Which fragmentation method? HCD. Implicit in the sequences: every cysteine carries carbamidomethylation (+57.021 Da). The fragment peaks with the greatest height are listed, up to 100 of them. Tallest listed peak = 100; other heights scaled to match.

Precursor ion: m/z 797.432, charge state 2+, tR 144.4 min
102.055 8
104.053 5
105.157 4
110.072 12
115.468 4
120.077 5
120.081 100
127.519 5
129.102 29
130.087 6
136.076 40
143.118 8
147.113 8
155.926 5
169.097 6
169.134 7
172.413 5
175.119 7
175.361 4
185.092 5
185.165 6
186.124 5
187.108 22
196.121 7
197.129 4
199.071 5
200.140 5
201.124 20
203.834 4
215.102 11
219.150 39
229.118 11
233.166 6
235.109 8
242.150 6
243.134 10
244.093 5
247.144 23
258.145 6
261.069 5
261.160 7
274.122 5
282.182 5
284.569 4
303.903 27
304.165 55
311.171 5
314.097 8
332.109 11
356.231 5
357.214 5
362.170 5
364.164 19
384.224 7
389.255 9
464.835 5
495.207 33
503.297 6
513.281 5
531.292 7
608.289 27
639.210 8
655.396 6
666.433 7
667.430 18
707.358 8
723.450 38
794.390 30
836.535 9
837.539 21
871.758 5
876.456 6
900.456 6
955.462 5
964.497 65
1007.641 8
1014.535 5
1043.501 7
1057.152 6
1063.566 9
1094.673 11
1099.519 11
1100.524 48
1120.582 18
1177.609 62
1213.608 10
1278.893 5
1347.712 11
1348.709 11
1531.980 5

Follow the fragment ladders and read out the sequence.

Precursor m/z 797.432 at 2+ works out to 1592.849 Da neutral mass.

Reading from the C-terminal end, the y series starts at water plus a proton (19.018):
y1 147.113: +128.095 = K
y3 364.164: +217.051 = tentatively C(+57.02) + G, order unknown
y4 495.207: +131.043 = M
y5 608.289: +113.082 = L/I
y6 707.358: +99.069 = V
y7 794.390: +87.032 = S
y9 964.497: +170.107 = tentatively A + V, or G + L/I, order unknown
y10 1063.566: +99.069 = V
y11 1120.582: +57.016 = G
y12 1177.609: +57.027 = G
y14 1347.712: +170.103 = tentatively A + V, or G + L/I, order unknown
From the last y ion to the whole peptide (MH+): 246.14 = tentatively F + V, order unknown

The b ladder begins at 1.007 (a proton) and is read from the N-terminus:
b2 247.144: +246.137 = tentatively F + V, order unknown
b3 304.165: +57.021 = G
b? 531.292: +227.127 = tentatively A + R, or L/I + N, or Q + V, order unknown

Between the cleavages of b 304.165 and y 1177.609, by the precursor mass: 113.09 = L/I

These singly charged ions give only part of the sequence: {246.137}GLGGV{170.107}SVLM{217.051}K. Each L may be isoleucine.

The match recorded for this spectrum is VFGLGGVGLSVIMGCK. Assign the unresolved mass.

246.137 = VF (calculated 246.137)
170.107 = GL (calculated 170.106)
217.051 = GC(cam) (calculated 217.052)
Whole peptide: calculated 1592.842 Da, measured 1592.849.

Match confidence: 99%
Matched peaks:
104.053 Imm-M
120.081 Imm-F
129.102 y1-H2O
130.087 y1-NH3
147.113 y1
169.097 internal-SV-H2O
187.108 internal-SV
201.124 internal-LS
219.150 a2
247.144 b2
258.145 internal-GLS
304.165 b3
357.214 internal-VGLS
364.164 y3
495.207 y4
503.297 a6
513.281 b6-H2O
531.292 b6
608.289 y5
707.358 y6
794.390 y7
964.497 y9
1063.566 y10
1120.582 y11
1177.609 y12
1347.712 y14
1348.709 y14 13C